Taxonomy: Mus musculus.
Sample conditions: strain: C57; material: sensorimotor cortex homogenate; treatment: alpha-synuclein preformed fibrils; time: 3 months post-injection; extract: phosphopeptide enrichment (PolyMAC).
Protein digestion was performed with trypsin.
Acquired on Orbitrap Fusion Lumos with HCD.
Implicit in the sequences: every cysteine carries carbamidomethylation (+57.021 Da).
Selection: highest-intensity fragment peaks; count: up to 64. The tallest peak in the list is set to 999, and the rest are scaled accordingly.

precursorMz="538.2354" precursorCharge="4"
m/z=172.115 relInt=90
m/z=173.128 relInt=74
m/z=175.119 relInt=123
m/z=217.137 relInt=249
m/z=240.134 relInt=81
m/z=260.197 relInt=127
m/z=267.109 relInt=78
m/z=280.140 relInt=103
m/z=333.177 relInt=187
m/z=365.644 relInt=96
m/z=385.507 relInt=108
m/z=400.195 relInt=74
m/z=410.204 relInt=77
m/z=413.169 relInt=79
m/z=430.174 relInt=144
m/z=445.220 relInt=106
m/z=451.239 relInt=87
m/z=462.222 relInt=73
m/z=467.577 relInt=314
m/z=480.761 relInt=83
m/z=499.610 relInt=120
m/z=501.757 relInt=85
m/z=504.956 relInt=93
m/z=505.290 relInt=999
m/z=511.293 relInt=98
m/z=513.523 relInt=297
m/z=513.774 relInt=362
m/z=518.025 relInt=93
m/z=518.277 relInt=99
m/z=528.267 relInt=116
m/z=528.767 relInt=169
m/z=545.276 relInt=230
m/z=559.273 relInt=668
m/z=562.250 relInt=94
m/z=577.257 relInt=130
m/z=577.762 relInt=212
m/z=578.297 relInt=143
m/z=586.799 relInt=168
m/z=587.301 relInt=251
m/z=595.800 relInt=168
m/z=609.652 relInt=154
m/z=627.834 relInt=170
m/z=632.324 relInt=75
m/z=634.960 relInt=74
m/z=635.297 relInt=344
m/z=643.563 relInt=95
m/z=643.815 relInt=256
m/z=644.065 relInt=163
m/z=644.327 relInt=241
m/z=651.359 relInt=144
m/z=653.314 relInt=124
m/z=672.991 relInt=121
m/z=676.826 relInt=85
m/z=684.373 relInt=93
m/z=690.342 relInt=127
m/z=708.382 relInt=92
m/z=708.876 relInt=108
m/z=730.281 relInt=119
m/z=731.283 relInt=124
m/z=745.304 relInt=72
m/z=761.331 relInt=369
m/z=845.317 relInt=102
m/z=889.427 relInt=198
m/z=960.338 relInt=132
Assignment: YEHANDDDTSLKSDPEGEK
Posterior probability: 0.99
Lower-ranked matches: none close
Chemical formula: C88H132N24O39
Monoisotopic mass: 2148.9084 Da
Precursor error: +1.9 ppm
Bond coverage: 11 of 18
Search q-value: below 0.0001
Protein: Pyridoxal-dependent decarboxylase domain-containing protein 1 (Pdxdc1, Q99K01)
Residues: 525-543
Precursor neutral mass: 2148.912 Da
Residues the ladder does not order: Y1-H3, A4-D6, S13-D14, G17-K19
Ion assignments: 333.177 -> y3 +GEK, 462.222 -> y4 +E, 559.273 -> y5 +P, 280.140 -> y5(2+), 761.331 -> y7 +SD, 889.427 -> y8 +K, 445.220 -> y8(2+), 501.757 -> y9(2+) +L, 545.276 -> y10(2+) +S, 595.800 -> y11(2+) +T, 653.314 -> y12(2+) +D, 430.174 -> b3 +YEH, 730.281 -> b6 +AND, 365.644 -> b6(2+), 960.338 -> b8 +DD, 586.799 -> y11-18(2+), 413.169 -> internal PEGE